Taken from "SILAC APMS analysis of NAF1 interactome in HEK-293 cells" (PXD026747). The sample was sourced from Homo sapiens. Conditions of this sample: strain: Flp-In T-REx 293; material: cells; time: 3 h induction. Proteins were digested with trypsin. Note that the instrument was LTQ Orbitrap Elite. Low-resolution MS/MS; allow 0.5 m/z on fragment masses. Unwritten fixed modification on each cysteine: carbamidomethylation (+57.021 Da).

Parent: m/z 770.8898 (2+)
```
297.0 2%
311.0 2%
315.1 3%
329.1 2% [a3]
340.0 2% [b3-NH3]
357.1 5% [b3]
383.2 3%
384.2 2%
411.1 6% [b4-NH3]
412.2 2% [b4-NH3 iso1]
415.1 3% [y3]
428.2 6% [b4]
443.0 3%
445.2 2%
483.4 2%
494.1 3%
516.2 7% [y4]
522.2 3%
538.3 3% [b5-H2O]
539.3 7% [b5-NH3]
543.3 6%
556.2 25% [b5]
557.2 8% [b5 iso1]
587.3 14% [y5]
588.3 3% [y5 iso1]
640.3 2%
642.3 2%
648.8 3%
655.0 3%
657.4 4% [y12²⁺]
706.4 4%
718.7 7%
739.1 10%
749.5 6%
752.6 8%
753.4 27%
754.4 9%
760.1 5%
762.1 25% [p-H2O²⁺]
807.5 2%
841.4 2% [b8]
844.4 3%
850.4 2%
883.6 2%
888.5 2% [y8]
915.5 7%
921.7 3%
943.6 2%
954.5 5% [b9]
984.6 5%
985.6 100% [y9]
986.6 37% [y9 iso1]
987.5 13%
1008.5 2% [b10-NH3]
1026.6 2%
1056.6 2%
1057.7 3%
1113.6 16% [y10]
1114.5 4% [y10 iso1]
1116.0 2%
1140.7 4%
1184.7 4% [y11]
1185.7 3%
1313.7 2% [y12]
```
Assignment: LNEAQPSTIATSM[+15.9949]R[+6.0201], secure, 99%
Elemental formula: C56[13C]6H107N19O24S
Theoretical neutral mass: 1539.7658 Da
Mass error: -0.5 ppm
Explained intensity: 63%
Cleavages seen: 9 of 13
From protein: Eukaryotic translation initiation factor 6 (EIF6, P56537)
Position in protein: 224-237
Taxon: Homo sapiens
Order not shown by the fragments: L1-N2, S7-T8, S12-R14